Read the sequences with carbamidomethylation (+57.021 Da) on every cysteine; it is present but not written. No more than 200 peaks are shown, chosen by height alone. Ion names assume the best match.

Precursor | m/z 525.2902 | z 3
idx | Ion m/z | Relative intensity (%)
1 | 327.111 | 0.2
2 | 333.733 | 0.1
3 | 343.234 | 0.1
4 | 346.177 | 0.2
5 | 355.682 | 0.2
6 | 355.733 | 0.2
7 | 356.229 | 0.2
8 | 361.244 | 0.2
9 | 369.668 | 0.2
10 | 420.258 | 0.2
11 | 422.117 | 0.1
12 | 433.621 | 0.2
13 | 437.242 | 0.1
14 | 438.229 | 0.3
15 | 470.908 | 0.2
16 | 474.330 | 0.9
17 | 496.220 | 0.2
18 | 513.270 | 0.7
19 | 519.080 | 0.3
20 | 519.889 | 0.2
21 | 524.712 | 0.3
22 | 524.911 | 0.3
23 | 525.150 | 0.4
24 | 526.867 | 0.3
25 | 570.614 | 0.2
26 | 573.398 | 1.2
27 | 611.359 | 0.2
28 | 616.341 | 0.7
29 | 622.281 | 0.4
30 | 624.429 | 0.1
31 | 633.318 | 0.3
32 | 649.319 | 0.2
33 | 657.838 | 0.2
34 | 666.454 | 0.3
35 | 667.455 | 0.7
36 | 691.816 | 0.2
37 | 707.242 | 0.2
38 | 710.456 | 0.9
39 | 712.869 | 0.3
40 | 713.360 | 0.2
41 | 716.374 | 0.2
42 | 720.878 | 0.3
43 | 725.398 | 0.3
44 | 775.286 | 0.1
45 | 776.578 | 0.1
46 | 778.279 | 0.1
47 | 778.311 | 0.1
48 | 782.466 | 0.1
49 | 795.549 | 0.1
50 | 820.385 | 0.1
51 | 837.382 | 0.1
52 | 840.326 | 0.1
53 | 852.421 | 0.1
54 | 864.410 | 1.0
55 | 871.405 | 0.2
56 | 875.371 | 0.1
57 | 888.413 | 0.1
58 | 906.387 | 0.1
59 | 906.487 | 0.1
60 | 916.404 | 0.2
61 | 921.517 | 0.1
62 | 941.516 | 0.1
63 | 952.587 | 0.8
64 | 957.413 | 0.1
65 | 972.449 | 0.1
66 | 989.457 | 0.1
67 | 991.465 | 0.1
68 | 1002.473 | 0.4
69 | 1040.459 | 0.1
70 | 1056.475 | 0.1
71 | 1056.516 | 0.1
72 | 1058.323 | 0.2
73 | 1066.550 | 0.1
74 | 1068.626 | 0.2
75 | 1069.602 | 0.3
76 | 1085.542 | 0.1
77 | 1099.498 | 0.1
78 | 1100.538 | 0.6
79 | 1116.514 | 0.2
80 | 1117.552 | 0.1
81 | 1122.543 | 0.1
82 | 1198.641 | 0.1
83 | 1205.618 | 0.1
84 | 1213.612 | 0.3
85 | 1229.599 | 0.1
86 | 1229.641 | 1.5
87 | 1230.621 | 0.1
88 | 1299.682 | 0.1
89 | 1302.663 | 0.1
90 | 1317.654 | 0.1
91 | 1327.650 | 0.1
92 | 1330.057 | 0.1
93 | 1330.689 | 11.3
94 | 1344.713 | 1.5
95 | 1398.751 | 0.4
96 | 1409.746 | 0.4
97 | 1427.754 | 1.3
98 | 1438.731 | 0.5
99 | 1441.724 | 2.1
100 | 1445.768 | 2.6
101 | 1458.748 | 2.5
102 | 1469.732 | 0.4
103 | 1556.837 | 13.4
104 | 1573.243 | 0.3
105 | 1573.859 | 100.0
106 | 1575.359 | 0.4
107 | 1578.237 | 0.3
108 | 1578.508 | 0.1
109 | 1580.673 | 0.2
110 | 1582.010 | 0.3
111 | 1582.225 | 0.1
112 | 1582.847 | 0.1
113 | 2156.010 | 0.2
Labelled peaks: 361.244: y2; 474.330: y3; 573.398: y4; 710.456: y5; 355.733: y5 2+; 420.258: y6 2+; 952.587: y7; 1344.713: y10; 1445.768: y11; 622.281: b5; 864.410: b7; 1100.538: b9; 1213.612: b10; 1427.754: b11; 343.234: y2-H2O; 1409.746: b11-H2O; 1573.859: precursor
Top candidate: KTNYDIEHVIK[hydroxyisobutyryl]K
P(correct): 35%
Measured neutral mass: 1572.849 Da

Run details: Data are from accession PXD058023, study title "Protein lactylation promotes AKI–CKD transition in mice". The sample was sourced from Mus musculus. The study asks whether protein lactylation drives the transition from acute kidney injury to chronic kidney disease in mice. Severe and moderate ischemic AKI models (35 or 25 min bilateral renal ischemia) were compared, and the lactylome of kidney tissue was profiled over time after injury. Conditions of this sample: material: kidney. Enzyme: trypsin. Data were collected on timsTOF Pro. Charge deconvolution was applied to those fragments whose charge was readable.